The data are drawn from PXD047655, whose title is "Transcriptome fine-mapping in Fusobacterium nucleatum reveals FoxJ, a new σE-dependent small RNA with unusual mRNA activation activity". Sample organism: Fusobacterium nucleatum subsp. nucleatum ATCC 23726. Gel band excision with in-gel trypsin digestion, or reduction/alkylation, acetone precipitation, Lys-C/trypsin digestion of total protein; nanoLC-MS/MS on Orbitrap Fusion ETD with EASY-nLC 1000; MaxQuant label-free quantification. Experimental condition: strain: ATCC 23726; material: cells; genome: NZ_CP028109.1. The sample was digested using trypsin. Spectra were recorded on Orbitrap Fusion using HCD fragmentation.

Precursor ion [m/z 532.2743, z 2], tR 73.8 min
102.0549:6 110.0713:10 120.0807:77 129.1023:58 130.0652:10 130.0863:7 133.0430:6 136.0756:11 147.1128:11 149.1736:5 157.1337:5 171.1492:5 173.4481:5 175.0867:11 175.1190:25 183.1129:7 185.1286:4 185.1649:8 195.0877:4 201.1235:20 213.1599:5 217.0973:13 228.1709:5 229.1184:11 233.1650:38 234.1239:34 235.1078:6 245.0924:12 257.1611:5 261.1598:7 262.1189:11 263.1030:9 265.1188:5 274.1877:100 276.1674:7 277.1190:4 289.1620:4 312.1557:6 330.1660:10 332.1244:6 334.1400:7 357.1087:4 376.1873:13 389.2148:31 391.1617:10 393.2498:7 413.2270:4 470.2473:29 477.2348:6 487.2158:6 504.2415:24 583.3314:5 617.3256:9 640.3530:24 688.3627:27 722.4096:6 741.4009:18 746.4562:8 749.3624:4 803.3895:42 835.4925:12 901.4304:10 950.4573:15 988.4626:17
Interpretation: IFDALN[Deamidated]DVR
Probability correct: 99%
PTMs: deamidation on N6; Calculated monoisotopic mass: 1062.5346 Da; Error: -0.5 ppm; Explained intensity: 51%; Bond coverage: 8 of 8; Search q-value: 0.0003; Taxon: Fusobacterium nucleatum
Ions assigned:
102.0549 6 unknown
110.0713 10 unknown
120.0807 77 imm F
129.1023 58 unknown
130.0652 10 unknown
130.0863 7 unknown
133.0430 6 unknown
136.0756 11 unknown
147.1128 11 unknown
149.1736 5 unknown
157.1337 5 int(AL-CO)
171.1492 5 unknown
173.4481 5 unknown
175.0867 11 unknown
175.1190 25 y1
183.1129 7 unknown
185.1286 4 int(AL)
185.1649 8 unknown
195.0877 4 unknown
201.1235 20 int(LN[Deamidated]-CO)
213.1599 5 unknown
217.0973 13 unknown
228.1709 5 unknown
229.1184 11 int(LN[Deamidated])
233.1650 38 a2
234.1239 34 unknown
235.1078 6 int(FD-CO)
245.0924 12 unknown
257.1611 5 y2-NH3
261.1598 7 b2
262.1189 11 unknown
263.1030 9 int(FD)
265.1188 5 unknown
274.1877 100 y2
276.1674 7 unknown
277.1190 4 unknown
289.1620 4 unknown
312.1557 6 unknown
330.1660 10 unknown
332.1244 6 unknown
334.1400 7 int(FDA)
357.1087 4 unknown
376.1873 13 b3
389.2148 31 y3
391.1617 10 unknown
393.2498 7 unknown
413.2270 4 unknown
470.2473 29 unknown
477.2348 6 unknown
487.2158 6 y4-NH3
504.2415 24 y4
583.3314 5 unknown
617.3256 9 y5
640.3530 24 unknown
688.3627 27 y6
722.4096 6 unknown
741.4009 18 unknown
746.4562 8 unknown
749.3624 4 unknown
803.3895 42 y7
835.4925 12 unknown
901.4304 10 unknown
950.4573 15 y8
988.4626 17 unknown